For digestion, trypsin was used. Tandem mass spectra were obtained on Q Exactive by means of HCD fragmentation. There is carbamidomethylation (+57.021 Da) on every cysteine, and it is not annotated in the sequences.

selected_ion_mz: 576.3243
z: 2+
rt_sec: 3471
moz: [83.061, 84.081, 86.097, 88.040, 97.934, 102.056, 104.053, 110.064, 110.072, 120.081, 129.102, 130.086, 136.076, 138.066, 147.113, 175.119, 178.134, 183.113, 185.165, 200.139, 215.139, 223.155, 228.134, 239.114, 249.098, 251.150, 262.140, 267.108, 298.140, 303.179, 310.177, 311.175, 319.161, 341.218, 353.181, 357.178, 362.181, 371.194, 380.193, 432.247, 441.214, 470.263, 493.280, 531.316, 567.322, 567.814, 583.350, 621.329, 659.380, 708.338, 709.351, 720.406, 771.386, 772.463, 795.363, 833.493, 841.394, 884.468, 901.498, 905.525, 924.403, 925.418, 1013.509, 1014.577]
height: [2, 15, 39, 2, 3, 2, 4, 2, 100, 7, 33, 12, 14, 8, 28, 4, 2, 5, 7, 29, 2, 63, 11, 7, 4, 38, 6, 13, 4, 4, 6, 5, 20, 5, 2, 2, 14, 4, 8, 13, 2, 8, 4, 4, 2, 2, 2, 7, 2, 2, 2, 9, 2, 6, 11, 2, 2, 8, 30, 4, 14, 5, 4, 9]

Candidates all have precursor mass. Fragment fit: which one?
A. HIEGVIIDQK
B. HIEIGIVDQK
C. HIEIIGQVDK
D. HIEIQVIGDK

Best fit: D
The counts of b and y ions that match are 6 for A, 8 for B, 9 for C and 16 for D.

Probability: 99%
Assignments: immonium K-NH3 (84.08), immonium L/I (86.10), immonium D (88.04), immonium E (102.06), immonium H (110.07), y1-H2O (129.10), y1-NH3 (130.09), y1 (147.11), int QV-CO (200.14), a2 (223.16), int QV (228.13), b2 (251.15), y2 (262.14), b5^2+ (311.18), y3 (319.16), int IQV (341.22), int EIQ-H2O (353.18), b3-H2O (362.18), int EIQ (371.19), b3 (380.19), y4 (432.25), int EIQV (470.26), b4 (493.28), y5 (531.32), p-H2O^2+ (567.32), p-NH3^2+ (567.81), b5 (621.33), y6 (659.38), b6 (720.41), y7 (772.46), b7 (833.49), y8-NH3 (884.47), y8 (901.50), y9 (1014.58)